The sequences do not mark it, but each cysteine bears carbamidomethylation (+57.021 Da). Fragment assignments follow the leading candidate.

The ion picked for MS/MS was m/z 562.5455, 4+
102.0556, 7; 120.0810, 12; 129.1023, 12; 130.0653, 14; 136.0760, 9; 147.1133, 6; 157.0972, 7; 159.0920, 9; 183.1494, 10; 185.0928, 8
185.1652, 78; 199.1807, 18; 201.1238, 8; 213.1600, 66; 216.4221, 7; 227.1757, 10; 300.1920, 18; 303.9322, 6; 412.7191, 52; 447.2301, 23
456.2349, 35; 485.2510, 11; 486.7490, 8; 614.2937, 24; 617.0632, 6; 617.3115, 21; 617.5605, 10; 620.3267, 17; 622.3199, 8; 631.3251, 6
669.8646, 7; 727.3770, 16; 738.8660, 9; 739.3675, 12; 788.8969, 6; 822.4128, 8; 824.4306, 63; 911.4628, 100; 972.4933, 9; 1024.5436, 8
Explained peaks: 147.1133 is y1 +K, 972.4933 is y8, 486.7490 is y8^2+, 620.3267 is y11^2+ +GPI, 669.8646 is y12^2+ +V, 622.3199 is b5, 129.1023 is y1-H2O, 102.0556 is imm(E), 159.0920 is imm(W)
Sequence: HLELEWTVGPIPVRDDWGK
Probability correct: 90%
Calculated mass: 2246.1484 Da; Error: +2.0 ppm; Matched intensity: 11%; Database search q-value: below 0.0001; Source protein: Lysosomal alpha-mannosidase (Man2b1, O09159); Position in protein: 710-728; Residues whose order the peaks leave open: H1-E5, W6-T7, G9-I11, P12-G18
Likely also present: VLSPLEYFR (2+), giving 213.1600 is b2, 300.1920 is b3, 485.2510 is y3, 614.2937 is y4, 727.3770 is y5, 824.4306 is y6, 911.4628 is y7, 1024.5436 is y8

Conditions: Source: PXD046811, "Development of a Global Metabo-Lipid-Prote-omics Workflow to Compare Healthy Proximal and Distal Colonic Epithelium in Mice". The material is from Mus musculus. The sample: genotype: wild type; health: healthy. Peptides were produced with trypsin as the protease. Peptides were fragmented with HCD and the spectra were recorded on Q Exactive HF-X.